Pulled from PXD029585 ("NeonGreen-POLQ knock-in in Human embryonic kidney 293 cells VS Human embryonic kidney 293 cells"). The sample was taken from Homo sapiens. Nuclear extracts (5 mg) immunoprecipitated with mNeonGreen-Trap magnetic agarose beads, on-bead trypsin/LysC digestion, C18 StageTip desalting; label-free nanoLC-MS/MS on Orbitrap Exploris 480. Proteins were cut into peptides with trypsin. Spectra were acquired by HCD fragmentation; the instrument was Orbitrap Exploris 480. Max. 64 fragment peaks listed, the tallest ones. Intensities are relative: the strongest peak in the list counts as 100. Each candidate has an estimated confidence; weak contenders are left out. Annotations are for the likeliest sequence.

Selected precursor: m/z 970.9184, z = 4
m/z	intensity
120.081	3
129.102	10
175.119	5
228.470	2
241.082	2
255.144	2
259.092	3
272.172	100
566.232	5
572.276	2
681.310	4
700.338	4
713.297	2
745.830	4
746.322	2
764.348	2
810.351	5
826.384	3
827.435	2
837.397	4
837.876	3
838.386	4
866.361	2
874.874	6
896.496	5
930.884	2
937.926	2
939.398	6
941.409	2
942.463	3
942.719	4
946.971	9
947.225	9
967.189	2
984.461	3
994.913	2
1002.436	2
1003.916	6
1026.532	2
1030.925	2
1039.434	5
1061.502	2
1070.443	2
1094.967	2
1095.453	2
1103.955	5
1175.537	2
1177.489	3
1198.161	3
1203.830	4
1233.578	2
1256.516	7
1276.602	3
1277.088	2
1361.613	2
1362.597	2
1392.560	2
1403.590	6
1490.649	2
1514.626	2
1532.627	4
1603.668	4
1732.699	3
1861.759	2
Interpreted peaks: 120.081: imm(F), 175.119: y1+, 241.082: internal-EE-H2O, 255.144: y2-NH3+, 259.092: internal-EE, 272.172: y2+, 572.276: y5+, 681.310: b12++, 700.338: y6+, 745.830: b13++, 764.348: y13++, 810.351: b14++, 837.397: y7+, 837.876: y14++, 866.361: b15-NH3++, 874.874: b15++, 930.884: b16-NH3++, 937.926: y16++, 939.398: b16++, 984.461: y8+, 994.913: b17-H2O++, 1002.436: y17++, 1003.916: b17++, 1030.925: b18-NH3++, 1039.434: b18++, 1061.502: b9+, 1095.453: b19-NH3++, 1103.955: b19++, 1175.537: b10+, 1177.489: b20++, 1203.830: b31+++, 1361.613: b12+, 1392.560: b24++, 1490.649: b13+
Best hit: KSSVMRENENGEEEEEEAEFGEEDLFHQQGDPR
Probability correct: 0.99
Modified residues: none
Theoretical neutral mass: 3879.6402 Da
Measured neutral mass: 3879.644 Da
Order not fixed by the main ion series: K1-E9, G11-E12, G21-D24, Q29-D31